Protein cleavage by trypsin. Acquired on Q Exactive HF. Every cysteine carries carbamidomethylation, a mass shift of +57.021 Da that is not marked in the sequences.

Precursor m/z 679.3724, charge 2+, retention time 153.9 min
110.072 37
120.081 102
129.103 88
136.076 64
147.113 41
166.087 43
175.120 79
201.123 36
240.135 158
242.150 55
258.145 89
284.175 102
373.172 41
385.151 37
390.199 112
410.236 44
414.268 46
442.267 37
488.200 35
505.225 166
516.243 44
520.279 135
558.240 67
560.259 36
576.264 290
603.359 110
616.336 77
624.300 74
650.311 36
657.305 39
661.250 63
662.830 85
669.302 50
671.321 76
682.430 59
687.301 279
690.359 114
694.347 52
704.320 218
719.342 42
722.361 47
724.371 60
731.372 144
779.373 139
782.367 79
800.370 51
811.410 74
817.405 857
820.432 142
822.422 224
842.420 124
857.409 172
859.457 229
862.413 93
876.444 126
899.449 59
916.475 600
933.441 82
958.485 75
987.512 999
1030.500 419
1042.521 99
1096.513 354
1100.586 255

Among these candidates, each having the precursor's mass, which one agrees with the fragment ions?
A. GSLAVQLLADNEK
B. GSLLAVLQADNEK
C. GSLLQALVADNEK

Answer: B
Match counts for b and y ions: 6 for A, 11 for B and 8 for C.

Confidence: 99%
Ion assignments: {"y1": 147.113, "y3": 390.199, "y4": 505.225, "y5": 576.264, "y6": 704.320, "y7": 817.405, "y8": 916.475, "y9": 987.512, "y10": 1100.586, "b3": 258.145, "b5": 442.267, "y1-H2O": 129.103, "y3-NH3": 373.172, "y4-NH3": 488.200, "y6-NH3": 687.301, "y8-NH3": 899.449, "b3-H2O": 240.135, "internal-SL": 201.123, "internal-LQ": 242.150}